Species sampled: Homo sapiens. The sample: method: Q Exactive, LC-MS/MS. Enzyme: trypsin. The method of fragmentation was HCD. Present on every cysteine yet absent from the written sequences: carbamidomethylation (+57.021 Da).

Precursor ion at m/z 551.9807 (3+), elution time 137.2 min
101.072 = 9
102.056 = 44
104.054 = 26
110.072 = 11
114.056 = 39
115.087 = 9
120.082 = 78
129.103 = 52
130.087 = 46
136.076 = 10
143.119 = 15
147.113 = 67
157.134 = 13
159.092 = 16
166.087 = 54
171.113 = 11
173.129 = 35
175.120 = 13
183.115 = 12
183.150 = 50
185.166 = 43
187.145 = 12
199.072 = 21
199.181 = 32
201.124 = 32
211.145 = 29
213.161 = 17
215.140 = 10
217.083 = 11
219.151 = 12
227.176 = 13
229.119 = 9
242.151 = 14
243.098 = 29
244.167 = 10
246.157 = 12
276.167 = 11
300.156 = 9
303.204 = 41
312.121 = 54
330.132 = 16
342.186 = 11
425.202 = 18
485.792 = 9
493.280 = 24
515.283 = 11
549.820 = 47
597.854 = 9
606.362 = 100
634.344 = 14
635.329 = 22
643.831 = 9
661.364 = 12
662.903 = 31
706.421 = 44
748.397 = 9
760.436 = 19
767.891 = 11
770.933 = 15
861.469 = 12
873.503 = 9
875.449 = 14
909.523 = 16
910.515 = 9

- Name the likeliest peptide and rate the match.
  [Acetyl]-AESIIIRVQSPDGVK [firm, 99%]

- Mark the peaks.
  606.36 → y11++
147.11 → y1+
312.12 → b3-H2O+
129.10 → y1-H2O+
549.82 → y10++
130.09 → y1-NH3+
102.06 → immonium E
706.42 → y13++
303.20 → y3+
114.06 → b1+
662.90 → y12++
243.10 → b2+
493.28 → y9++
425.20 → b4-H2O+
330.13 → b3+
770.93 → y14++
515.28 → y5+
597.85 → y11-NH3++
101.07 → immonium Q